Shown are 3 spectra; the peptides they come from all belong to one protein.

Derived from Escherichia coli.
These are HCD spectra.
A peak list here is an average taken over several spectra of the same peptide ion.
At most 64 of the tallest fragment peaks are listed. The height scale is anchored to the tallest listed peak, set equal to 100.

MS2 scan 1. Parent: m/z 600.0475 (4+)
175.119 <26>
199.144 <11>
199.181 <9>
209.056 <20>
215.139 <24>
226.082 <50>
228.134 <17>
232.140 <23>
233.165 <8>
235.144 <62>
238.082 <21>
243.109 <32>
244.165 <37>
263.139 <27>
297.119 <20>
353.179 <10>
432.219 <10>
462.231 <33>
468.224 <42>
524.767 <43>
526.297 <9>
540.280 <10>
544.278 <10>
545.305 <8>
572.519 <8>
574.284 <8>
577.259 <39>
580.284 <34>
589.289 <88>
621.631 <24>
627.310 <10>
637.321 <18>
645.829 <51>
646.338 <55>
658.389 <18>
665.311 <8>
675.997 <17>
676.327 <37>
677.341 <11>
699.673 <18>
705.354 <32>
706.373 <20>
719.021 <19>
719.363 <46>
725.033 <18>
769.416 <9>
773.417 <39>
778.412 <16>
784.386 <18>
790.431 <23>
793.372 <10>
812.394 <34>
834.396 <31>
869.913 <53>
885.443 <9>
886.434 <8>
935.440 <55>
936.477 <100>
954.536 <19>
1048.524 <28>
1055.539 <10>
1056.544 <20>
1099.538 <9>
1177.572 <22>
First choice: NQAFK[+71.0371]NGEFIEITEKDTEGR
Estimated probability: 0.99
Peaks accounted for:
- y10++, 589.289
- y8+, 935.440
- y11++ isotope, 646.338
- y11++, 645.829
- b2-NH3+, 226.082
- y12++, 719.363
- y9++, 524.767
- y8++, 468.224
- y5+, 577.259
- y10-H2O++, 580.284
- y14++, 812.394
- y4+, 462.231
- b2+, 243.109
- y6+, 705.354
- y7+, 834.396
- y9+, 1048.524
- y1+, 175.119
- int(IT), 215.139
- y2+, 232.140
- y10+, 1177.572
- b3-NH3+, 297.119
- y18+++, 719.021
- y11-NH3++, 637.321
- y6++, 353.179

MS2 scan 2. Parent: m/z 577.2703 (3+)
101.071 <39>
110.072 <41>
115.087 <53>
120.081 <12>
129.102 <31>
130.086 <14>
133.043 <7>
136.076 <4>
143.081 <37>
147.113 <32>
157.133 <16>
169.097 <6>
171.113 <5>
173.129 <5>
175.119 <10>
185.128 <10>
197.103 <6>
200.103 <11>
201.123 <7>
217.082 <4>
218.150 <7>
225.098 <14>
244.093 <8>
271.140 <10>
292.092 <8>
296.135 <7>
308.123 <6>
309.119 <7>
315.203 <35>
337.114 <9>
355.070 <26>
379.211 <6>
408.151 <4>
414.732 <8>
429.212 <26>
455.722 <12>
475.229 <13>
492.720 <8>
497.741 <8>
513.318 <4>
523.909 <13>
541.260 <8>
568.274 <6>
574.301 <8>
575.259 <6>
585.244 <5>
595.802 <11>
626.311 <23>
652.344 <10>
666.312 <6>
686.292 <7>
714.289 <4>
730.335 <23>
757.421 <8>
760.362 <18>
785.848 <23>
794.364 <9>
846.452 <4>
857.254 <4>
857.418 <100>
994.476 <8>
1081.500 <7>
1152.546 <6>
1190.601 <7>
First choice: AAQY[+44.9851]VASHPGEVC[+57.0215]PAK
Estimated probability: 0.99
Peaks accounted for:
- y8+, 857.418
- a2+, 115.087
- Imm-H, 110.072
- Imm-Q, 101.071
- b2+, 143.081
- y3+, 315.203
- y1+, 147.113
- y1-H2O+, 129.102
- y8++, 429.212
- y14-NH3++, 785.848
- y13++, 730.335
- y12++, 626.311
- y7+, 760.362
- y1-NH3+, 130.086
- int(SH), 225.098
- y4+, 475.229
- int(AQ), 200.103
- b3+, 271.140
- y14++, 794.364
- int(QY[+44.9851]), 337.114
- y10++, 541.260
- y9+, 994.476
- y9++, 497.741
- y5+, 574.301
- y2-NH3+, 201.123
- int(ASH), 296.135
- y10+, 1081.500
- y2+, 218.150
- Imm-C(cam), 133.043
- int(QY[+44.9851]-CO), 309.119
- int(SH-CO), 197.103
- int(Y[+44.9851]V), 308.123
- int(PA), 169.097
- y11+, 1152.546
- int(VA), 171.113
- Imm-Y, 136.076
- int(AQY[+44.9851]), 408.151

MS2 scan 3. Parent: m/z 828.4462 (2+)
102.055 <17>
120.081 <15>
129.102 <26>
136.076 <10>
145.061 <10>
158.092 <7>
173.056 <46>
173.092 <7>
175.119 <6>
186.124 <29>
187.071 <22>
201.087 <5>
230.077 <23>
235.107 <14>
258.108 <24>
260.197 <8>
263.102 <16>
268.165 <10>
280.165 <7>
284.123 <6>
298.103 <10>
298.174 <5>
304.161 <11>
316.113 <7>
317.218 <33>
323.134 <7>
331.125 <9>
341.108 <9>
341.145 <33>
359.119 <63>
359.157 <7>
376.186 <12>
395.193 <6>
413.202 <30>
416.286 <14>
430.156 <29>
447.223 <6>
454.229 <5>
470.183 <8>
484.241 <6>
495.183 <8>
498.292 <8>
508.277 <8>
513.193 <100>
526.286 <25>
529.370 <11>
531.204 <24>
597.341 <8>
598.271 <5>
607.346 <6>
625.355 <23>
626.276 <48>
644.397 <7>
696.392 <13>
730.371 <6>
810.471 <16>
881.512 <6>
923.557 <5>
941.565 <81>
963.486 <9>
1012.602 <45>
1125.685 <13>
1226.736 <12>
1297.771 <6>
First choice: [+43.0058]-EGEATLAPSLDLVGKI
Estimated probability: 0.99
Peaks accounted for:
- b5-H2O+, 513.193
- y9+, 941.565
- b3+, 359.119
- b6-H2O+, 626.276
- b1+, 173.056
- y10+, 1012.602
- y3+, 317.218
- int(PSLD), 413.202
- b4+, 430.156
- int(GK), 186.124
- int(PSLDL), 526.286
- int(GEA), 258.108
- b5+, 531.204
- b2+, 230.077
- int(PSLDLV), 625.355
- int(GE), 187.071
- Imm-E, 102.055
- y4+, 416.286
- y11+, 1125.685
- y12+, 1226.736
- y5+, 529.370
- a1+, 145.061
- a3+, 331.125
- b3-H2O+, 341.108
- y2+, 260.197
- y10-NH3++, 498.292
- int(PSL-H2O), 280.165
- int(GEAT), 359.157
- int(AT), 173.092
- y6+, 644.397
- y13+, 1297.771
- int(PSL), 298.174
- int(EA), 201.087
- y9-H2O+, 923.557

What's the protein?
Alkyl hydroperoxide reductase C (ahpC, P0AE08).

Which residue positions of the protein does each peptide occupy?
NQAFKNGEFIEITEKDTEGR (13-32), AAQYVASHPGEVCPAK (154-169), EGEATLAPSLDLVGKI (172-187).

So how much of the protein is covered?
The coverage comes to 52 of 187 residues, or 28%.